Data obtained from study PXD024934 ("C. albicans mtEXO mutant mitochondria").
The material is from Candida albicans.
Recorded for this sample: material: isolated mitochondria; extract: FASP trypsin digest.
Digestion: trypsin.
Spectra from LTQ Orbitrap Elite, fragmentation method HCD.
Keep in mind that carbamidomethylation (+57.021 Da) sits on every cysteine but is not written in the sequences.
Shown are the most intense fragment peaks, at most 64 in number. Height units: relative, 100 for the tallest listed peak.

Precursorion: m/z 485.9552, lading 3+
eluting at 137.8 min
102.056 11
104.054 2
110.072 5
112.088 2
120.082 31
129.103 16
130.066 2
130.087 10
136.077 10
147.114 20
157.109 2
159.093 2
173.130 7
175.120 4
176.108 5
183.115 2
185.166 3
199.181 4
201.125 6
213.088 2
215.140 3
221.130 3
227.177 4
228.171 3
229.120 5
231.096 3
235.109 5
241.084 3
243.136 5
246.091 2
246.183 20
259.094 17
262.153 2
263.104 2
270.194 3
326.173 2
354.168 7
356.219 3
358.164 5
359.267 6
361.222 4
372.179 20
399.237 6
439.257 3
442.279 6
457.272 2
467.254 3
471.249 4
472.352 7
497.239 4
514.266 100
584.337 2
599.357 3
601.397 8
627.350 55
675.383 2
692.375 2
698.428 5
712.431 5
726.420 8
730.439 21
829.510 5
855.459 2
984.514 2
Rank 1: RLEDLVEELIVK
Certainty: near certain, 99%
Mods: none
Formula: C65H114N16O21
Share of listed intensity explained: 77%
Cleavages seen: 10 of 11
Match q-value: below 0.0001
Peak annotations:
514.27 → b4
627.35 → b5
730.44 → y6
147.11 → y1
246.18 → y2
372.18 → internal EEL
259.09 → internal EE
129.10 → y1-H2O
102.06 → imm(E)
130.09 → y1-NH3
726.42 → b6
601.40 → y5
354.17 → internal EEL-H2O
472.35 → y4
359.27 → y3
201.13 → internal DL-CO
399.24 → b3
698.43 → a6
243.14 → internal LE
358.16 → internal LED
712.43 → y6-H2O
829.51 → y7
229.12 → internal DL
199.18 → internal LI-CO
497.24 → b4-NH3
227.18 → internal LI
471.25 → internal LEDL
228.17 → y2-H2O
241.08 → internal EE-H2O
599.36 → a5
215.14 → internal LE-CO
270.19 → b2
356.22 → internal ELI
984.51 → b8
855.46 → b7
112.09 → imm(R-NH3)